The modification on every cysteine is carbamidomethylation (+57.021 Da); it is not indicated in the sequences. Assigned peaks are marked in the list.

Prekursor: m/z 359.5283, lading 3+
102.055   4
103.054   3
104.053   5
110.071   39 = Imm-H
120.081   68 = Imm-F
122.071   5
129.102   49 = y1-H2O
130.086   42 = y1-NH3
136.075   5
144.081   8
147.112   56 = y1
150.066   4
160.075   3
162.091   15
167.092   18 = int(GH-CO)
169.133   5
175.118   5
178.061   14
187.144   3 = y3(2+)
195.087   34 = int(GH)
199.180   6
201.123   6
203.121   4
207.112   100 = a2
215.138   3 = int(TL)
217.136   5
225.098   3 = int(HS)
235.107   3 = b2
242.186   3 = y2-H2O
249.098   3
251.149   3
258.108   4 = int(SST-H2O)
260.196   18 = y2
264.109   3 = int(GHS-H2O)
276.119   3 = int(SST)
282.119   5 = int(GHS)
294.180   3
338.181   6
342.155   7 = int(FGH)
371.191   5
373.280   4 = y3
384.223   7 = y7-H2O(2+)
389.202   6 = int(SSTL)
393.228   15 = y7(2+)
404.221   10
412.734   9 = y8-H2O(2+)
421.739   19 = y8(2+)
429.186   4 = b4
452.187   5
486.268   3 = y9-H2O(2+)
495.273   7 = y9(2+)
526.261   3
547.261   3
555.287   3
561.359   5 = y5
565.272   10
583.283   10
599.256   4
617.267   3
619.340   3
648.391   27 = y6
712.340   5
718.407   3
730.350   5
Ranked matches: {"SFGHSSTLIK": "99%"}
Formula: C48H77N13O15 | Precursor mass error: -2.9 ppm | Intensity explained: 76% | Cleavages seen: 8 of 9 | Source protein: Zinc finger protein 629 (ZNF629, Q9UEG4) | Location: 354-363 | Taxon: Homo sapiens | Precursor neutral mass: 1075.563 Da | Residues the ladder does not order: S6-T7

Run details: Material from Homo sapiens was analysed. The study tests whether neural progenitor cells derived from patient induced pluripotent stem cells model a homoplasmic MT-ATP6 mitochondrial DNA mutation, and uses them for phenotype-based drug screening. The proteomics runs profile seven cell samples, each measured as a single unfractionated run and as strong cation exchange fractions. Sample details: method: strong cation exchange fractionation; extract: strong cation exchange peptide fraction; fraction: SCX fraction X. Proteins were digested with trypsin. Fragmentation by HCD.